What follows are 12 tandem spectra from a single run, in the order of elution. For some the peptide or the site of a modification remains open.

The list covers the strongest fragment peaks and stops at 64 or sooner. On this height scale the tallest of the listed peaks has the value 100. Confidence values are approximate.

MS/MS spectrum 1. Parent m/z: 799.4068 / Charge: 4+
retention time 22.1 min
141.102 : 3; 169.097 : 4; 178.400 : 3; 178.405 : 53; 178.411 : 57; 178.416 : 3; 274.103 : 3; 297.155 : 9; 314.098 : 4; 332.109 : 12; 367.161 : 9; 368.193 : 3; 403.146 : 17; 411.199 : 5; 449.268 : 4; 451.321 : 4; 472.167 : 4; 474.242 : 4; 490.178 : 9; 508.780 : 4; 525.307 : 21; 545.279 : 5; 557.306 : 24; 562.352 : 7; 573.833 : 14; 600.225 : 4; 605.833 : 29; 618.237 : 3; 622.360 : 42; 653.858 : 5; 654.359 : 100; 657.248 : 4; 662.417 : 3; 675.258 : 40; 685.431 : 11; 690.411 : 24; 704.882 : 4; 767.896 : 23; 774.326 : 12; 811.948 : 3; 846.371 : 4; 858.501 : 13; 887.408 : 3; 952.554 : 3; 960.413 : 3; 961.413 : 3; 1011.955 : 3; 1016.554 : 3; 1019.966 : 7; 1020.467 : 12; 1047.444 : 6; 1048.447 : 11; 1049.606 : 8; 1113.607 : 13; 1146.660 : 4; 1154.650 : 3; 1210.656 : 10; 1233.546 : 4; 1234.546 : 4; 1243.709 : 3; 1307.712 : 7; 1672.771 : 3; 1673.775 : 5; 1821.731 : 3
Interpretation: (tmtpro)-GSLQPAPAQPPGDPAAQASVSNGEDAGGGAGR via the M+3 peak (85%)
Mods: a TMTpro tag on the N-terminus
Matched intensity: 13%
Interpreted peaks: b4 = 690.411; b6 = 858.501; y12+i = 1048.447; b3 = 562.352; y12 = 1047.444; y7 = 545.279; y14+i = 1234.546; b2 = 449.268; y14 = 1233.546; y10 = 846.371; y6 = 474.242; b9 = 1154.650; y11+i = 961.413; y11 = 960.413; a4 = 662.417

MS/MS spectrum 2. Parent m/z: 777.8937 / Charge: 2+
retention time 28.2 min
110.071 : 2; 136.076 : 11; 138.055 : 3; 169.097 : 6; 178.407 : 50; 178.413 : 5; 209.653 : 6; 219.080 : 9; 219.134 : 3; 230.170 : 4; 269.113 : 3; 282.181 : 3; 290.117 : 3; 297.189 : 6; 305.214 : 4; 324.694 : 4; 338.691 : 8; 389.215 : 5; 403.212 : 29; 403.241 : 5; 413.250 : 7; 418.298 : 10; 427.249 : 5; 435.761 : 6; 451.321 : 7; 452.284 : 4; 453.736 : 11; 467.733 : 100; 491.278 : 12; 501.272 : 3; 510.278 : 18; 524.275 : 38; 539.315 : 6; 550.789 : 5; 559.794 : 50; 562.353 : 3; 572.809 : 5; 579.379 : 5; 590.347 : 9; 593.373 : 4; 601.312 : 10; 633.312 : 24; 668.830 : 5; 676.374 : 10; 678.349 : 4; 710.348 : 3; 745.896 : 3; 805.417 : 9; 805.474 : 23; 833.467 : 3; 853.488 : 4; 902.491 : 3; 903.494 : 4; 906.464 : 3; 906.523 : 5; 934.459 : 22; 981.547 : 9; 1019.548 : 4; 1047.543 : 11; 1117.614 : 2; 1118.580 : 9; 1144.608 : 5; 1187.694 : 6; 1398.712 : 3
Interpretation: (tmtpro)-FSHEEIAM(ox)ATV (99%)
Mods: a TMTpro tag on the N-terminus and oxidation on M8
Mass error: +0.5 ppm
Matched intensity: 49%
Interpreted peaks: b5^2 = 467.733; b7^2 = 559.794; b6^2 = 524.275; b8^2 = 633.312; b5 = 934.459; b6 = 1047.543; b3 = 676.374; b7 = 1118.580; b4 = 805.417; internal AM(ox) = 219.080; b2 = 539.315; b7-H2O^2 = 550.789; b9^2 = 668.830; b1 = 452.284; a6 = 1019.548; intact tag = 305.214; y2 = 219.134; internal AM(ox)A = 290.117; a5 = 906.464; p-CH4SO^2 = 745.896; b10-H2O^2 = 710.348; imm(H) = 110.071

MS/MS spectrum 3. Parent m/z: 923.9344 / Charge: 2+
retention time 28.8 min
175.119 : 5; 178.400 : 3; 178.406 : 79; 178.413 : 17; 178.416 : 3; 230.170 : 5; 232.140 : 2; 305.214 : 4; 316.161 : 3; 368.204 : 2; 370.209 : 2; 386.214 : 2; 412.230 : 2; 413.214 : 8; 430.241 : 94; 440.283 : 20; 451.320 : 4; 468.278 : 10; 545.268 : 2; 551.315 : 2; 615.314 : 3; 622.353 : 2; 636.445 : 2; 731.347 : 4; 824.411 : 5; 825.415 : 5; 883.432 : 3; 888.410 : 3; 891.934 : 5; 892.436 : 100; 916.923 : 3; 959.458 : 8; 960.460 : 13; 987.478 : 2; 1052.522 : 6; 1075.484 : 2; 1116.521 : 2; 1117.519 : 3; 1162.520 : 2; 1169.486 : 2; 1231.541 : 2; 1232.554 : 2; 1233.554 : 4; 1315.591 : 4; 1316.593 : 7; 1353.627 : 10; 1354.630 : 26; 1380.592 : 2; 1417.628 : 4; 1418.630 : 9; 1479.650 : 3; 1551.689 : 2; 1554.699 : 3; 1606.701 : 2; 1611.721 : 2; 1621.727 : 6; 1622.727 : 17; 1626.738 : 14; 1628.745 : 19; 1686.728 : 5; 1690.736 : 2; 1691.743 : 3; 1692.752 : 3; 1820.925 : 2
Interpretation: (tmtpro)-YM(ox)ASDVEWDPTGR (99%)
Mods: a TMTpro tag on the N-terminus and oxidation on M2
Mass error: +0.8 ppm
Matched intensity: 36%
Interpreted peaks: y4 = 430.241; a1 = 440.283; b9-CH4SO = 1353.627; b1 = 468.278; y8 = 959.458; y4-NH3 = 413.214; b7-CH4SO = 1052.522; b5-CH4SO+i = 825.415; b5-CH4SO = 824.411; p-CH4SO^2 = 891.934; y1 = 175.119; y6 = 731.347; b9 = 1417.628; y12-CH4SO = 1315.591; intact tag = 305.214; b5 = 888.410; b2 = 615.314; y3-NH3 = 316.161; y11 = 1232.554; b3-CH4SO = 622.353; b2-CH4SO = 551.315; y2 = 232.140; y4-H2O = 412.230; b7 = 1116.521; b6 = 987.478; y5 = 545.268

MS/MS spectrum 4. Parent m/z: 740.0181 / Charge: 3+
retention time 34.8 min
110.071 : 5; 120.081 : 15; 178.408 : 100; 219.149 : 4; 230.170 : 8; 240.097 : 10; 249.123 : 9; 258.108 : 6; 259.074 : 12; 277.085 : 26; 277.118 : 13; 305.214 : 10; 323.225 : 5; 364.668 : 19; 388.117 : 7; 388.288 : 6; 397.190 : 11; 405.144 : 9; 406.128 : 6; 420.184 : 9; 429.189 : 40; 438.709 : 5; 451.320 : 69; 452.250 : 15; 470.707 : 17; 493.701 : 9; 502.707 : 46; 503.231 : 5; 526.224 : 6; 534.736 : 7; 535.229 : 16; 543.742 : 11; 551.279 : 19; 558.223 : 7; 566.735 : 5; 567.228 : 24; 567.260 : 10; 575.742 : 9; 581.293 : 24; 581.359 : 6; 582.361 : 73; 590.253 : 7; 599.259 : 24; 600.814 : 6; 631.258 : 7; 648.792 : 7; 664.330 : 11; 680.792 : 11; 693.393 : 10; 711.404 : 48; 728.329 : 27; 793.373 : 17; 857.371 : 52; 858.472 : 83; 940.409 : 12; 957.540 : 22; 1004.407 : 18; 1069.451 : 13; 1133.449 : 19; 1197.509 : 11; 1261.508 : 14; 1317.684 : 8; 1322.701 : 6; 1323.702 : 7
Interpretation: (tmtpro)-M(diox)EMEM(ox)EQVFEMK(tmtpro) (65%) or (tmtpro)-MEM(diox)EM(ox)EQVFEMK(tmtpro) (25%)
Interpreted peaks under the best match: y4 = 858.472; y2 = 582.361; y1 = 451.320; b4 = 857.371; y3 = 711.404; b3 = 728.329; y5 = 957.540; b6 = 1133.449; b5 = 1004.407; imm(F) = 120.081; b7 = 1261.508; b6-CH4SO = 1069.451; b5-CH4SO = 940.409; b7-CH4SO = 1197.509; y3-H2O = 693.393; intact tag = 305.214; internal M(ox)EQ = 405.144; internal EM(ox)E-H2O = 388.117; internal EM(ox)E = 406.128

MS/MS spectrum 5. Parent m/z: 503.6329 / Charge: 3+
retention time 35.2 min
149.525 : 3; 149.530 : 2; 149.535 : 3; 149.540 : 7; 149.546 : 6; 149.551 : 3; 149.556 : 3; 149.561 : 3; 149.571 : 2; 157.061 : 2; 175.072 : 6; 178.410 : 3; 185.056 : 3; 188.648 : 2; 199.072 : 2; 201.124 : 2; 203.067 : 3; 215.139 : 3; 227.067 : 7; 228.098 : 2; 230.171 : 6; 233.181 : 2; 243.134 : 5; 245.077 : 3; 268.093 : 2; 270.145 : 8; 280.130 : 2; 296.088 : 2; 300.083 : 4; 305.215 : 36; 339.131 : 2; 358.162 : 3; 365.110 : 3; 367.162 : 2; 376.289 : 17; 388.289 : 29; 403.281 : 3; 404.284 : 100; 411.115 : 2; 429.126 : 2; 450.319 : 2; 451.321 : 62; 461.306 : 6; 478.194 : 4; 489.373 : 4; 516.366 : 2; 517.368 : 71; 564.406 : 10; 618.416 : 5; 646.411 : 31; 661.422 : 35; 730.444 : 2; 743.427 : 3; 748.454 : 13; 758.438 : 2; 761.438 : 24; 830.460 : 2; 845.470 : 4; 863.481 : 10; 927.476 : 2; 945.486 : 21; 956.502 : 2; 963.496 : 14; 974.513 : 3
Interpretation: (tmtpro)-VLEDSD(-h2o)LK(tmtpro) (85%) or (tmtpro)-VLEDS(-h2o)DLK(tmtpro) (5%)
Mods: a TMTpro tag on the N-terminus, dehydration on D6 and a TMTpro tag on K8
Mass error: +1.7 ppm
Matched intensity: 78%
Interpreted peaks under the best match: b1 = 404.284; b2 = 517.368; y1 = 451.321; intact tag = 305.215; y3 = 661.422; b3 = 646.411; b4 = 761.438; b6 = 945.486; a1 = 376.289; y4 = 748.454; y2 = 564.406; y5 = 863.481; internal ED-H2O = 227.067; internal DS-CO = 175.072; a3 = 618.416; internal LE = 243.134; y5-H2O = 845.470; internal DSD(-h2o) = 300.083; a2 = 489.373; internal LED = 358.162; internal DS = 203.067; y6-H2O = 974.513; internal ED = 245.077; b4-H2O = 743.427; internal SD(-h2o) = 185.056; internal LE-CO = 215.139; internal SD(-h2o)-CO = 157.061; y4-H2O = 730.444; b5-H2O = 830.460; b6-H2O = 927.476; internal EDSD(-h2o) = 429.126

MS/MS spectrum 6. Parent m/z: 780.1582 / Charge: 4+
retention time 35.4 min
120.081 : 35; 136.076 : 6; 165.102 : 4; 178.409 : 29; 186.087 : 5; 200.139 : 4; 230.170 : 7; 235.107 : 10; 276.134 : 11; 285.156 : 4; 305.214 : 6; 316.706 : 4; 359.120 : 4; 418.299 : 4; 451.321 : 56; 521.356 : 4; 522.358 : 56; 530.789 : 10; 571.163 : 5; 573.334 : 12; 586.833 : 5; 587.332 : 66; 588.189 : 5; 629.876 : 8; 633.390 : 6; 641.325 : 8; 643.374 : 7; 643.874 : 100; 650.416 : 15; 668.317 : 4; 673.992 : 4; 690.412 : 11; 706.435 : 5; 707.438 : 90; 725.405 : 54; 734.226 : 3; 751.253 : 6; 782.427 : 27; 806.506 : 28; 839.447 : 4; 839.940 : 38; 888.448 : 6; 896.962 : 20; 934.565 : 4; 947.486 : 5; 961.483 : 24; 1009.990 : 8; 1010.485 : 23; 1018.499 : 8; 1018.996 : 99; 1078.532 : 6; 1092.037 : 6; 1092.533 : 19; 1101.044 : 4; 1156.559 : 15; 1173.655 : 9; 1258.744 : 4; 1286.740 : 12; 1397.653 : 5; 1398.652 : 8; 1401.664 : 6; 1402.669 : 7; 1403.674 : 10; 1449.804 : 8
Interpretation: (tmtpro)-TSRPENAIIYNN(deam)NEDFQVGQAK(tmtpro) (65%) or (tmtpro)-TSRPENAIIYNNN(deam)EDFQVGQAK(tmtpro) (30%)
Interpreted peaks under the best match: b9^2 = 643.874; b15^2 = 1018.996; y4 = 707.438; b8^2 = 587.332; y1 = 451.321; y2 = 522.358; b10^2 = 725.405; b12^2 = 839.940; imm(F) = 120.081; y5 = 806.506; b11^2 = 782.427; b14^2 = 961.483; b15-NH3^2 = 1010.485; b13^2 = 896.962; b16^2 = 1092.533; y3 = 650.416; b17^2 = 1156.559; b9 = 1286.740; y4-NH3 = 690.412; internal FQ = 276.134; b7^2 = 530.789; b8 = 1173.655; b10 = 1449.804; b15-H2O^2 = 1009.990; imm(Y) = 136.076; b13-NH3^2 = 888.448; y3-NH3 = 633.390; intact tag = 305.214; internal NA = 186.087; y6 = 934.565; internal QVG = 285.156; internal N(deam)NE = 359.120; a9 = 1258.744

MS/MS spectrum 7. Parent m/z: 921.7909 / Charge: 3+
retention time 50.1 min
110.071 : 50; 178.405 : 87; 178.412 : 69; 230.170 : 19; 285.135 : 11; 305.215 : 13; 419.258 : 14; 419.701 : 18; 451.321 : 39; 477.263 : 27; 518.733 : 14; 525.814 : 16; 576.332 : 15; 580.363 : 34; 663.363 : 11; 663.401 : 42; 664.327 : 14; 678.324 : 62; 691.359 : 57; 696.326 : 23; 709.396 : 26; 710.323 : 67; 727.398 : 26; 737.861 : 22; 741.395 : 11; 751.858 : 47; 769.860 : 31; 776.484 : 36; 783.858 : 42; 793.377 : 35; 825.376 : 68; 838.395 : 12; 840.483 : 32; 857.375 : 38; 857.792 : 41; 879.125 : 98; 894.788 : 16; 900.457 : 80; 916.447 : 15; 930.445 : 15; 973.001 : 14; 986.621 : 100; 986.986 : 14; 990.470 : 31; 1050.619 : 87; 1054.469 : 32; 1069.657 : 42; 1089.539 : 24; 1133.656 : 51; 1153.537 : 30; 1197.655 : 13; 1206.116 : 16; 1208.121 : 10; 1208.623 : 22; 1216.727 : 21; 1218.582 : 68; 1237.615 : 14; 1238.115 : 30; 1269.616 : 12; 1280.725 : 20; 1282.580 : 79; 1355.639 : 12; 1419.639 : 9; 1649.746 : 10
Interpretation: (tmtpro)-GDVDM(ox)SEVEHFMPILM(diox)EK(tmtpro) (70%) or (tmtpro)-GDVDM(ox)SEVEHFM(diox)PILMEK(tmtpro) (15%)
Interpreted peaks under the best match: p-CH4SO^3 = 900.457; b9 = 1282.580; b9-CH4SO = 1218.582; b10^2 = 710.323; b4 = 691.359; imm(H) = 110.071; b11^2 = 783.858; y1 = 451.321; y2 = 580.363; b7 = 1054.469; b7-CH4SO = 990.470; b8 = 1153.537; b2 = 477.263; b8-CH4SO = 1089.539; b3 = 576.332; intact tag = 305.215; y7 = 1197.655; b5 = 838.395; b10-CH4SO = 1355.639; a4 = 663.363; y9^2 = 741.395; b10 = 1419.639

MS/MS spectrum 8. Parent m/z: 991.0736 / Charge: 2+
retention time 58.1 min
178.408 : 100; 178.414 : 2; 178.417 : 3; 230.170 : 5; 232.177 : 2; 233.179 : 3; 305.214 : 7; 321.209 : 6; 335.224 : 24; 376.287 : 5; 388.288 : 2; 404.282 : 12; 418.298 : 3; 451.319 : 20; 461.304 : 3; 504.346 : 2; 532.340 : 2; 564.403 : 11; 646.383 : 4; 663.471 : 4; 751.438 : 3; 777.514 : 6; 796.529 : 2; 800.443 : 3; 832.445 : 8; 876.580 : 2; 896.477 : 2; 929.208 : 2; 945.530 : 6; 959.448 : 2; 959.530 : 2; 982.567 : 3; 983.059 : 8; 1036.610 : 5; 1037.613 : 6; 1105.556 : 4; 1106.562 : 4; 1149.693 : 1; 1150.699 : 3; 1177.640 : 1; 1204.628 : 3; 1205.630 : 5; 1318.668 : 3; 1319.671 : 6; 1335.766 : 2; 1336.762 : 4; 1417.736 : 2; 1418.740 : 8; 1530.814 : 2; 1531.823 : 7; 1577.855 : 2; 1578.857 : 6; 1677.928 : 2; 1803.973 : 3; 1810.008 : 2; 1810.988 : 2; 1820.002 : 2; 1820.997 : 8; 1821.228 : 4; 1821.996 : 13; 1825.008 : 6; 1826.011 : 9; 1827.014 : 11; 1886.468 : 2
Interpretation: (tmtpro)-VGANGEIC(cam)VNVLK(tmtpro) (99%)
Mods: a TMTpro tag on the N-terminus, carbamidomethylation on C8 and a TMTpro tag on K13
Mass error: +0.2 ppm
Matched intensity: 32%
Interpreted peaks: y1 = 451.319; b1 = 404.282; y2 = 564.403; b6 = 832.445; intact tag = 305.214; y6+i = 1037.613; y4 = 777.514; b7 = 945.530; y6 = 1036.610; a1 = 376.287; b8+i = 1106.562; b4 = 646.383; y3 = 663.471; b8 = 1105.556; b9 = 1204.628; b2 = 461.304; b10 = 1318.668; b11 = 1417.736; b3 = 532.340; y9 = 1335.766; y12 = 1577.855; y5 = 876.580; b12 = 1530.814; a3 = 504.346; y7 = 1149.693

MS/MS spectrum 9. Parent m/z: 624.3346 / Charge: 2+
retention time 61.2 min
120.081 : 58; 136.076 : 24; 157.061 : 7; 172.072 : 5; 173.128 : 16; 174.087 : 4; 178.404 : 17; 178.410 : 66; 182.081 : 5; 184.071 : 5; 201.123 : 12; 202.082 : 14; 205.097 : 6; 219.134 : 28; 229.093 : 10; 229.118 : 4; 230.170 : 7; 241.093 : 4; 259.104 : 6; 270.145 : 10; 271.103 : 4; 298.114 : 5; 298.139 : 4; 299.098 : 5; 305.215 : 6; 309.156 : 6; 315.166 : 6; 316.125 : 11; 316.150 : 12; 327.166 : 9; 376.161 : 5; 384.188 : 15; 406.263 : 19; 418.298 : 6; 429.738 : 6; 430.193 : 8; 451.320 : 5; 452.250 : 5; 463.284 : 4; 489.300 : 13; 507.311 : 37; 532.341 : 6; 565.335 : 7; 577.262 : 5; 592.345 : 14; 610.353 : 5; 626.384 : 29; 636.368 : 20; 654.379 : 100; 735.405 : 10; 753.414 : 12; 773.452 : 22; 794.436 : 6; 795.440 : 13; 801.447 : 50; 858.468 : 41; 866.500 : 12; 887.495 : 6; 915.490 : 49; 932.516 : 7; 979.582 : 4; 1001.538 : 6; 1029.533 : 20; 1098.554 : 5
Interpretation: (tmtpro)-TTFFGGNSI (99%)
Mods: a TMTpro tag on the N-terminus
Mass error: +2.2 ppm
Matched intensity: 66%
Interpreted peaks: b3 = 654.379; imm(F) = 120.081; b4 = 801.447; b6 = 915.490; b5 = 858.468; b2 = 507.311; a3 = 626.384; y2 = 219.134; a4 = 773.452; b7 = 1029.533; b3-H2O = 636.368; b1 = 406.263; internal NS = 202.082; b2-H2O = 489.300; y3-NH3 = 316.150; y2-H2O = 201.123; internal GGNS = 316.125; internal GGN = 229.093; y5-NH3 = 430.193; internal FG = 205.097; a7 = 1001.538; a6 = 887.495; internal GNS = 259.104; intact tag = 305.215; y3-H2O = 315.166; internal FGGN = 376.161; internal GN = 172.072; internal NS-H2O = 184.071; b8-H2O = 1098.554; y6-NH3 = 577.262; internal NS-CO = 174.087; internal GNS-H2O = 241.093

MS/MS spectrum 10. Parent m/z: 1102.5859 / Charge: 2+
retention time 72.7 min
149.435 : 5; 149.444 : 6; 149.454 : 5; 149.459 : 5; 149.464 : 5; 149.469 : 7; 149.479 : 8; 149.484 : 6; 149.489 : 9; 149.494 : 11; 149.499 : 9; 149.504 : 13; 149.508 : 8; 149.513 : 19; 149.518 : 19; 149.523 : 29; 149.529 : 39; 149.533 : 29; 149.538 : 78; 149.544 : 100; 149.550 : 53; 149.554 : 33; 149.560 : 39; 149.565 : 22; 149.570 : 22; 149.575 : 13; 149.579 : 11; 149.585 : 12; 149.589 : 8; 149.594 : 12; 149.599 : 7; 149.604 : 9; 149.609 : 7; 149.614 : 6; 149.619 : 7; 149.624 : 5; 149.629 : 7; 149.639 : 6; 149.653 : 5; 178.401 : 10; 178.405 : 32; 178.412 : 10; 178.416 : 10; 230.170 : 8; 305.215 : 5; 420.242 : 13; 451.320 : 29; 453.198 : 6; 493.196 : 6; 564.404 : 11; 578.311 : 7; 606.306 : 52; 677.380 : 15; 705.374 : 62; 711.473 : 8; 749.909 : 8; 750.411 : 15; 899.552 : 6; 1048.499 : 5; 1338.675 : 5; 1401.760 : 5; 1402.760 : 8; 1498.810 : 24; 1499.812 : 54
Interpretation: (tmtpro)-DGEVPPEEFSTFIK(tmtpro) via the M+1 peak (90%)
Mods: a TMTpro tag on the N-terminus and a TMTpro tag on K14
Matched intensity: 30%
Interpreted peaks: b4 = 705.374; y10+i = 1499.812; b3 = 606.306; y1 = 451.320; y10 = 1498.810; a4 = 677.380; y10^2+i = 750.411; b1 = 420.242; y2 = 564.404; y3 = 711.473; y10^2 = 749.909; y9+i = 1402.760; a3 = 578.311; internal PPEE = 453.198; internal EEFS = 493.196; y5 = 899.552; y9 = 1401.760; intact tag = 305.215

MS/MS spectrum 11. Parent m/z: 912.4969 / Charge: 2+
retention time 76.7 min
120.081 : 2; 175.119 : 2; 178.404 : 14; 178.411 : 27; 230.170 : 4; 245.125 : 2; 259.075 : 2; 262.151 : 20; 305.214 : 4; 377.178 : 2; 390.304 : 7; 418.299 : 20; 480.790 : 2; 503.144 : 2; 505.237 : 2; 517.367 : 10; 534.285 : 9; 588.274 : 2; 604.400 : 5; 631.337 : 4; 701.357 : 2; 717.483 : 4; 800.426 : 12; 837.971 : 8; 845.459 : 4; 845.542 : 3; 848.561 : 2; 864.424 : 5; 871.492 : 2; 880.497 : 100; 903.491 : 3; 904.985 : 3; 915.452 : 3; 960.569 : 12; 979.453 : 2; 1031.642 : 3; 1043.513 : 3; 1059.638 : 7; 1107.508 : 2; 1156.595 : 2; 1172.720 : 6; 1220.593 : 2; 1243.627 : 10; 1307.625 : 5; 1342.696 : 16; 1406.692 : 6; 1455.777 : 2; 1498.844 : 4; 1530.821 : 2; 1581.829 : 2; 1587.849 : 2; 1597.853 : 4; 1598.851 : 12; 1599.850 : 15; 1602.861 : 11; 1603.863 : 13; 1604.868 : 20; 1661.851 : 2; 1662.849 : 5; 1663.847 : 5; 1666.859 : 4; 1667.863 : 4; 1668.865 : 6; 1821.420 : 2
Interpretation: (tmtpro)-IVSLQDVLM(ox)QDSR (99%)
Mods: a TMTpro tag on the N-terminus and oxidation on M9
Mass error: +0.5 ppm
Matched intensity: 60%
Interpreted peaks: p-CH4SO^2 = 880.497; y2 = 262.151; b1 = 418.299; y12-CH4SO = 1342.696; b6 = 960.569; y7-CH4SO = 800.426; b2 = 517.367; y11-CH4SO = 1243.627; b7 = 1059.638; a1 = 390.304; y12 = 1406.692; b8 = 1172.720; y11 = 1307.625; b3 = 604.400; y7 = 864.424; intact tag = 305.214; b4 = 717.483; b11-CH4SO = 1498.844; b5 = 845.542; p-H2O^2 = 903.491; y8-CH4SO = 915.452; y9-CH4SO = 1043.513; a7 = 1031.642; y1 = 175.119; y10-CH4SO = 1156.595; y10 = 1220.593; y5-CH4SO = 588.274; y4 = 505.237; y6-CH4SO = 701.357; y9 = 1107.508; y3 = 377.178; y2-NH3 = 245.125; y8 = 979.453

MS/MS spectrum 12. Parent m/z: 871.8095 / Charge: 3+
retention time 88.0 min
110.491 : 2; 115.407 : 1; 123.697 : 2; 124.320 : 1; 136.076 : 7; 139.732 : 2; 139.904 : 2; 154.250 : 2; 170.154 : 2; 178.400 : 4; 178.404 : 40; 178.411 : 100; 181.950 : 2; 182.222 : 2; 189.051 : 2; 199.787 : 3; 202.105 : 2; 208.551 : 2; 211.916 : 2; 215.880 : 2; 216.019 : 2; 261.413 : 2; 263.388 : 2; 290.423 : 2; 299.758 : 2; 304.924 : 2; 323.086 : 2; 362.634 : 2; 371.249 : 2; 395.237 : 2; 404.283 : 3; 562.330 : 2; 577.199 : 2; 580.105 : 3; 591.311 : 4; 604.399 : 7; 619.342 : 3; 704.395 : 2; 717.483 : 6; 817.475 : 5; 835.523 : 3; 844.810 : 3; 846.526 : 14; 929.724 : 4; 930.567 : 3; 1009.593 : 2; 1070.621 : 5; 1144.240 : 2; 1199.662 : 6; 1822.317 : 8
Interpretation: (tmtpro)-VSLLEYNNIEGM(ox)ILLSELSR (90%)
Mods: a TMTpro tag on the N-terminus and oxidation on M12
Mass error: +0.4 ppm
Matched intensity: 22%
Interpreted peaks: b5 = 846.526; b3 = 604.399; imm(Y) = 136.076; b4 = 717.483; y11-CH4SO = 1199.662; y7 = 817.475; y10-CH4SO = 1070.621; y5 = 591.311; y8 = 930.567; b1 = 404.283; b6 = 1009.593; y6 = 704.395

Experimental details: Sample organism: Homo sapiens. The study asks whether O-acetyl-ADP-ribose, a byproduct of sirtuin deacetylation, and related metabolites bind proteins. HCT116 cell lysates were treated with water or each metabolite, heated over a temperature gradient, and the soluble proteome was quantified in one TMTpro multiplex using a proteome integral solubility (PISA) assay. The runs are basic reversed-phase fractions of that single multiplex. Sample conditions: strain: HCT116; material: cell lysate; extract: soluble fraction after 48-58 °C heat gradient; multiplexed treatments: water control, O-acetyl-ADP-ribose, ADP-ribose, nicotinamide, NAD, AMP (1 mM each). Proteolysis was carried out with trypsin. How were the spectra acquired? On Orbitrap Fusion Lumos, using HCD.